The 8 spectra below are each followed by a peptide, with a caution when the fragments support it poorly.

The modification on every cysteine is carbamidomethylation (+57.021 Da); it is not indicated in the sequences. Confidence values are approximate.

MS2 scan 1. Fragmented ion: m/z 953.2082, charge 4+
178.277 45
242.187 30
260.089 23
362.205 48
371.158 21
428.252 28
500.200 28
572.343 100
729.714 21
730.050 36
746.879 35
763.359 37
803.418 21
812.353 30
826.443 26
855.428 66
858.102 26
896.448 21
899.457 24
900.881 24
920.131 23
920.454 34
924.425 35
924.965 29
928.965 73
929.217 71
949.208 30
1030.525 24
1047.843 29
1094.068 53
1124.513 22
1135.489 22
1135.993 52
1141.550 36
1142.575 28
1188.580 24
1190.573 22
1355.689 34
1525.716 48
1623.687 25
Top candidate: no reliable match

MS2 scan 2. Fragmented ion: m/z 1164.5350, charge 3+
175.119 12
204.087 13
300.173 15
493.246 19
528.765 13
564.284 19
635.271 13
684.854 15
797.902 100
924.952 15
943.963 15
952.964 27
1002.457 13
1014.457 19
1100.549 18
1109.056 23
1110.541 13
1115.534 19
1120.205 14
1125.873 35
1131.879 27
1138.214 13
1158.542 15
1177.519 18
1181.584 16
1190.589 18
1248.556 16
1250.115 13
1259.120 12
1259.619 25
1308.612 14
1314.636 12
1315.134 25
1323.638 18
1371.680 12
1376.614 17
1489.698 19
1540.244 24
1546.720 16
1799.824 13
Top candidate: DSLGDFIEHYAQLGPSS(ph)PEQLAAGAEEGGGPRR
Certainty: good, 90%
Alternatives: DSLGDFIEHYAQLGPS(ph)SPEQLAAGAEEGGGPRR - speculative, 5%
Localization is not certain.
Explained intensity: 65%
Order taken from the database: D1-F6, I7-H9, P15-S17, P18-E19, Q20-L21, G24-E27, G28-R32
Peaks accounted for (top candidate):
175.119	y1
300.173	y6++
493.246	y10++
528.765	y11++
564.284	y12++
635.271	b6
684.854	y14++
797.902	y16++
952.964	y20-H3PO4++
1014.457	b9
1109.056	y23-H3PO4++
1110.541	y12-NH3
1131.879	precursor-H3PO4+++
1158.542	precursor-H2O+++
1177.519	b10
1190.589	y24-H3PO4++
1248.556	b11
1259.120	y25-H3PO4++
1259.619	y25-H3PO4++ isotope
1323.638	y26-H3PO4++
1376.614	b12
1489.698	b13
1546.720	b14
1799.824	b17-H3PO4

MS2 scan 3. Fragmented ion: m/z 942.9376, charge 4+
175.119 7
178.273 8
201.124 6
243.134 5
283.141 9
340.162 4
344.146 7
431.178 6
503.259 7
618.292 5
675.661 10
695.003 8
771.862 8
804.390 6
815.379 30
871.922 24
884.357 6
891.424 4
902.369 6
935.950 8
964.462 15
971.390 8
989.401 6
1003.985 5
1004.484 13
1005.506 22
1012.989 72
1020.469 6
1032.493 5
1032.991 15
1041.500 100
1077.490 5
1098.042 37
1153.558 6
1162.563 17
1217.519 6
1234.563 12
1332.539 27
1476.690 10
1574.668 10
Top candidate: KIS(ph)ENSYSLDDLEIGPGQLSSSTFDSEKNESRR
Certainty: tentative, 60%
Alternatives: KISENS(ph)YSLDDLEIGPGQLSSSTFDSEKNESRR - speculative, 35%
Localization is not certain.
Peaks accounted for (top candidate):
175.119	y1
201.124	int SL
243.134	int LE
283.141	int PGQ
340.162	int GPGQ
344.146	int LDD
431.178	int SLDD
503.259	y8++
675.661	y18+++
771.862	y13++
804.390	b7-H3PO4
815.379	y14++
871.922	y15++
884.357	b7-H2O
891.424	b8-H3PO4
902.369	b7
935.950	y16++
964.462	y17++
971.390	b8-H2O
989.401	b8
1003.985	y18-H2O++
1005.506	y8
1012.989	y18++
1032.493	y19-H2O++
1032.991	y19-NH3++
1041.500	y19++
1098.042	y20++
1153.558	y21-H2O++
1162.563	y21++
1217.519	b10
1234.563	b11-H3PO4
1332.539	b11
1476.690	b13-H3PO4
1574.668	b13

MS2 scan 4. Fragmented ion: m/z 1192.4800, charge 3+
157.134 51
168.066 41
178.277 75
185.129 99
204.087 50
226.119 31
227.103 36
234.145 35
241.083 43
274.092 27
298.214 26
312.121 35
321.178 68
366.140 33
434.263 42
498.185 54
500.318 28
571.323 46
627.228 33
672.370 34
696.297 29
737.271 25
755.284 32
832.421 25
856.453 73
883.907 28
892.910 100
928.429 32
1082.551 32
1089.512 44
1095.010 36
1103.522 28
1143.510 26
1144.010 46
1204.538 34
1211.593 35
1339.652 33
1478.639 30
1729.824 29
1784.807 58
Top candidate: no confident match

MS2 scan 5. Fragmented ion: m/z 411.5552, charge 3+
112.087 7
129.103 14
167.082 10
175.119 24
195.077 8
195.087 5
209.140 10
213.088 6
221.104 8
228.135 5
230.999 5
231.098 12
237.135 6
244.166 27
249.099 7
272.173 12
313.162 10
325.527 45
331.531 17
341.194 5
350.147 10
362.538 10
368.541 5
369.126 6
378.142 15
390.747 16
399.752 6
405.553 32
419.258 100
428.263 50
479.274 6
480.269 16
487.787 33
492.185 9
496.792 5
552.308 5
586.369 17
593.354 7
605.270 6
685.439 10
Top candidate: no peptide assigned

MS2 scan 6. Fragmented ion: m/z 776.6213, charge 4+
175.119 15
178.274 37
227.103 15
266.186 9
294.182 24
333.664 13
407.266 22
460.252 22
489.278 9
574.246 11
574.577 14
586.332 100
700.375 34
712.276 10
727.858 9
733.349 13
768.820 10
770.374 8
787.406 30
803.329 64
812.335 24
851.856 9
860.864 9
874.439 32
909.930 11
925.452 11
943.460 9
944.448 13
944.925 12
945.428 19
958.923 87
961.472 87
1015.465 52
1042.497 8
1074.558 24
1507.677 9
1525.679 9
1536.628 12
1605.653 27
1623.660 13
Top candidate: no peptide assigned

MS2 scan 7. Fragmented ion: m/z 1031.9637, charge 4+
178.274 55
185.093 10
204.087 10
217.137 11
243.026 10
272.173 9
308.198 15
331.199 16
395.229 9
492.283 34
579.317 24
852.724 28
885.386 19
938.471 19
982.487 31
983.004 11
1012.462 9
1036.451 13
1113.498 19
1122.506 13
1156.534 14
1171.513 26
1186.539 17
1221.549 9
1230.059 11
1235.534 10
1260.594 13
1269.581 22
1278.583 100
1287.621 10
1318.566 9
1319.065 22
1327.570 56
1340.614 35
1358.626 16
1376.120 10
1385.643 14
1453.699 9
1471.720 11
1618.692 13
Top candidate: unidentified

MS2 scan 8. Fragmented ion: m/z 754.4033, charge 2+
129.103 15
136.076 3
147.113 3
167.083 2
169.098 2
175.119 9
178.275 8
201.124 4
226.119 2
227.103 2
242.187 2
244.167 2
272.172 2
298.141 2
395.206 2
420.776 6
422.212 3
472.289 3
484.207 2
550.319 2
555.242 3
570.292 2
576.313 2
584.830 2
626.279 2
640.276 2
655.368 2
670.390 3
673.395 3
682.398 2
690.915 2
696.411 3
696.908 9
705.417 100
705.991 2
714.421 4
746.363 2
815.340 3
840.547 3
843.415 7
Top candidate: not identified

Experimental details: Species in the dataset: Saccharomyces cerevisiae and Homo sapiens. Mass spectrometer: Orbitrap Fusion Lumos.